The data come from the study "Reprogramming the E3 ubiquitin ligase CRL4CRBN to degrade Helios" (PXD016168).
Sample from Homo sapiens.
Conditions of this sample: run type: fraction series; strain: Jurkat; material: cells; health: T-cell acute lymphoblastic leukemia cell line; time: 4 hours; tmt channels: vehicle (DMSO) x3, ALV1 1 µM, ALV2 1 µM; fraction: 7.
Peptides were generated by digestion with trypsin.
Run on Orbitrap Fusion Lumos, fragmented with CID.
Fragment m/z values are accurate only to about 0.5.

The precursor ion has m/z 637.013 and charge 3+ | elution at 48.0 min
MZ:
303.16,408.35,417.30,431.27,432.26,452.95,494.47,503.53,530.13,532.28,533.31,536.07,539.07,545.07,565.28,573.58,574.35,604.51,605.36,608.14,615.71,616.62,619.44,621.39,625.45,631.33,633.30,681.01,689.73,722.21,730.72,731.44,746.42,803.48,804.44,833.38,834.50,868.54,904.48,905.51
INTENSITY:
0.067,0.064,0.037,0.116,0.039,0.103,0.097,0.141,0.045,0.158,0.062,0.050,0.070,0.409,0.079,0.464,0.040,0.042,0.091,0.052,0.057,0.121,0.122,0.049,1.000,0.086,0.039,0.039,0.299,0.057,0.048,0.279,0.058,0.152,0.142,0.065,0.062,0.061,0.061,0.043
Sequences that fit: {"(tmt)-SASLSSAATTGLTTQQR": "99%"}
Formula: C75[13C]4H138N23[15N]O30
Calculated mass: 1908.0115 Da
Share of listed intensity explained: 37%
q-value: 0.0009
From protein: Dual E2 ubiquitin-conjugating enzyme/E3 ubiquitin-protein ligase BIRC6 (BIRC6, Q9NR09)
Location: 3740-3756
Precursor neutral mass: 1908.017 Da
Stretches of unproven order: S1-A7, A8-T10, Q16-R17
Labelled peaks:
y(2)	303.16
y(3)	431.27
y(3) 13C	432.26
y(8)(2+) or b(8)(2+)	452.95
b(9)-H2O(2+) or y(9)-H2O(2+)	494.47
y(9)(2+) or b(9)(2+)	503.53
y(4)	532.28
y(4) 13C	533.31
b(10)-H2O(2+)	545.07
p-H2O(3+)	631.33
y(5)	633.30
b(13)(2+)	689.73
y(6)	746.42
y(7)	803.48
b(7)	833.38